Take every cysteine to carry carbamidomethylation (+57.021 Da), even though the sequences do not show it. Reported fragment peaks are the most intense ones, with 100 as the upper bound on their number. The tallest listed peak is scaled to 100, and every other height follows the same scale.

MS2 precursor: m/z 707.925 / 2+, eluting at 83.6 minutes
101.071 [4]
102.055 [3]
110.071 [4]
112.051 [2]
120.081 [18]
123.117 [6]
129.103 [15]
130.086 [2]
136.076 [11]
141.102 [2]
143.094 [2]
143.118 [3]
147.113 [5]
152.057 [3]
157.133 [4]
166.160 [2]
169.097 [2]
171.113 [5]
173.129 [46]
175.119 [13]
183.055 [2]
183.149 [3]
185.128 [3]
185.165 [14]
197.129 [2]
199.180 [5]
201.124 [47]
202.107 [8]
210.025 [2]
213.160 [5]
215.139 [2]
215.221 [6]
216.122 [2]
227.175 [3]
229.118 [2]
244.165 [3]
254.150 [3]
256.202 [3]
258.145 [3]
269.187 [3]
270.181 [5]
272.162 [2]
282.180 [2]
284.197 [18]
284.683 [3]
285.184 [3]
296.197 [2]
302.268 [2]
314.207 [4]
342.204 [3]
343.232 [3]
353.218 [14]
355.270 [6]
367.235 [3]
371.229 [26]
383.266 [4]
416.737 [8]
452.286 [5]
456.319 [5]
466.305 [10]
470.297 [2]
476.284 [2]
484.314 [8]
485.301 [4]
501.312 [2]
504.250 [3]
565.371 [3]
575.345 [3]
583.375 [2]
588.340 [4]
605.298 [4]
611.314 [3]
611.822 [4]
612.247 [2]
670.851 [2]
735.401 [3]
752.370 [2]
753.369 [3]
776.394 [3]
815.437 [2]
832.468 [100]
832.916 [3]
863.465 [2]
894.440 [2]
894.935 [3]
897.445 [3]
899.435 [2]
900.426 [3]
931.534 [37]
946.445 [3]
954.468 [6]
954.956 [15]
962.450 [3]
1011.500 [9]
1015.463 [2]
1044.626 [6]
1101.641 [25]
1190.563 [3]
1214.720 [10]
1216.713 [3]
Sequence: TVIGIVPFSAALAR (prob. 99%)
Mods: none
Share of listed intensity explained: 66%
Organism: Ectocarpus siliculosus
Measured neutral mass: 1413.835 Da
Termini: one end was not made by the enzyme
Residues the ladder does not order: T1-V2, P7-F8, A10-A13
Fragment assignments:
- 175.119: y1
- 501.312: y5
- 588.340: y6
- 832.468: y8
- 416.737: y8++
- 931.534: y9
- 1044.626: y10
- 1101.641: y11
- 1214.720: y12
- 201.124: b2
- 314.207: b3
- 371.229: b4
- 484.314: b5
- 583.375: b6
- 815.437: y8-NH3
- 296.197: b3-H2O
- 353.218: b4-H2O
- 466.305: b5-H2O
- 565.371: b6-H2O
- 173.129: a2
- 343.232: a4
- 456.319: a5
- 143.118: int. IG-CO
- 157.133: int. AL-CO
- 171.113: int. IG
- 185.128: int. AL
- 185.165: int. VI-CO
- 197.129: int. VP
- 213.160: int. VI
- 270.181: int. VIG
- 284.197: int. IGI
- 367.235: int. GIVP
- 383.266: int. VIGI
- 120.081: imm F

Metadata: Organism: Ectocarpus siliculosus. Sample conditions: strain: Ec32; material: histones from isolated nuclei; extract: acid-extracted histones, SDS-PAGE gel band, protease digest. Digestion: trypsin. MS/MS on Q Exactive HF-X, fragmentation by HCD.